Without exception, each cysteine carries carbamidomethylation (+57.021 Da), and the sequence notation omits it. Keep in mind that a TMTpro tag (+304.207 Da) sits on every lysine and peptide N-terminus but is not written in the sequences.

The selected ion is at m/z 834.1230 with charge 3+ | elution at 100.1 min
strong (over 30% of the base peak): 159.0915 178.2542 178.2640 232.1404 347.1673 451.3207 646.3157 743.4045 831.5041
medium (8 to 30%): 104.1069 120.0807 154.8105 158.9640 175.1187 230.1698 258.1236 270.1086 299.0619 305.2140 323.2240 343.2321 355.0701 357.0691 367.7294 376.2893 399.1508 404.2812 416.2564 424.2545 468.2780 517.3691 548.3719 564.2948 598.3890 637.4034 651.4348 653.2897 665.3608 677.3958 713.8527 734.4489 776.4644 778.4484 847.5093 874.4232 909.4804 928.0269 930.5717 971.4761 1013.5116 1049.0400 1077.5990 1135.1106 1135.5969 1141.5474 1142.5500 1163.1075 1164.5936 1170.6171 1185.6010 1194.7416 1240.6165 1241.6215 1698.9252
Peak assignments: {"y1+ +R": 175.1187, "y2+ +G": 232.1404, "y3+ +D": 347.1673, "y6+ +LAD": 646.3157, "y8+ +LD": 874.4232, "y9+ +P": 971.4761, "y10++ +R": 564.2948, "y19++": 1049.0400, "b1+ +V": 404.2812, "b2+ +L": 517.3691, "b3+ +C": 677.3958, "b4+ +V": 776.4644, "b5+ +A": 847.5093, "b14++": 928.0269, "b17++ +LAD": 1077.5990, "b18++ +D": 1135.1106, "a1+": 376.2893, "whole tag": 305.2140}
Suggested sequence: VLCVALGQLDRPLDLADDGR (99%)
Matched intensity: 32% | Bonds covered: 12 of 19 | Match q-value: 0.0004
Probable co-eluting peptide: YFQPGDEVWAAVPPWK (3+, m/z 833.45): y1+ 451.3207, y2+ 637.4034, y3+ 734.4489, b3+ 743.4045, y4+ 831.5041, y5+ 930.5717, b7+ 1141.5474, b8+ 1240.6165

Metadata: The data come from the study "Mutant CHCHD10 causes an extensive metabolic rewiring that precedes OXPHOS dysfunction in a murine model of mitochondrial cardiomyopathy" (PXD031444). Taxonomy: Mus musculus. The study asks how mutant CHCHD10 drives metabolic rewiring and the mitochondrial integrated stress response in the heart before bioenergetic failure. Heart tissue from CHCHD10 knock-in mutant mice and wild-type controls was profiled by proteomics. The sample: material: heart. Digestion of the proteins employed trypsin. Recorded with HCD fragmentation (instrument: Orbitrap Fusion Lumos).